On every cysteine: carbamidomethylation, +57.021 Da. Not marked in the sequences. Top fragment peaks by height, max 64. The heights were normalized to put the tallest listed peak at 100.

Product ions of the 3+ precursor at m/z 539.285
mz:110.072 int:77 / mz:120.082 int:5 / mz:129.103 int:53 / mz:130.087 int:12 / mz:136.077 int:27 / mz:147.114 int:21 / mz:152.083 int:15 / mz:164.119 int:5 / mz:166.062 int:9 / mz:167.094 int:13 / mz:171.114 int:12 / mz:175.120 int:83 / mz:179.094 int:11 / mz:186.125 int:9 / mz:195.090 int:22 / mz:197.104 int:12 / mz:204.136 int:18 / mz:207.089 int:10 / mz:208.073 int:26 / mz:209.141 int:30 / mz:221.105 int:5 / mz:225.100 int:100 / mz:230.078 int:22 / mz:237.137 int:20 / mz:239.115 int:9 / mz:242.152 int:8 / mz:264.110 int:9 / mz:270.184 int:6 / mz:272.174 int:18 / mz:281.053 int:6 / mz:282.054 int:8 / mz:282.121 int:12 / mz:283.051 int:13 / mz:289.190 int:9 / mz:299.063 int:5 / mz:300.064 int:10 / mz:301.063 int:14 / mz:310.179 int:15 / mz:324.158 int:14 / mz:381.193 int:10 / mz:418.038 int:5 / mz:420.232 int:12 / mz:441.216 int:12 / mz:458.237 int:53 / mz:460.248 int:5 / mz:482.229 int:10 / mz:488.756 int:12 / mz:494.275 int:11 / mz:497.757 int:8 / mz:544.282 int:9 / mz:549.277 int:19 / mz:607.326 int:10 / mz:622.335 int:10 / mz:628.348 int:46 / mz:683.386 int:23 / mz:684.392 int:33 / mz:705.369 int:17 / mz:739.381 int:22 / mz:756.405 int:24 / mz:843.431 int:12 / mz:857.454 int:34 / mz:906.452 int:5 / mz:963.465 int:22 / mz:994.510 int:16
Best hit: SHGVLQHTQGLPADR - very strong
Modifications: none; Formula: C68H110N24O22; Calculated mass: 1614.8227 Da
Peak assignments: 110.072 (immonium H), 167.094 (HG-CO internal), 171.114 (GL internal), 175.120 (y1), 195.090 (HG internal), 197.104 (a2), 207.089 (b2-H2O), 221.105 (HT-H2O internal), 225.100 (b2), 239.115 (HT internal), 242.152 (LQ internal), 264.110 (b3-H2O), 270.184 (GVL internal), 282.121 (b3), 381.193 (b4), 441.216 (y4-NH3), 458.237 (y4), 488.756 (y9-H2O++), 494.275 (b5), 497.757 (y9++), 622.335 (b6), 628.348 (y6), 739.381 (y7-NH3), 756.405 (y7), 857.454 (y8), 994.510 (y9)

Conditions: In terms of species, the sample is from Homo sapiens. Ions fragmented via HCD.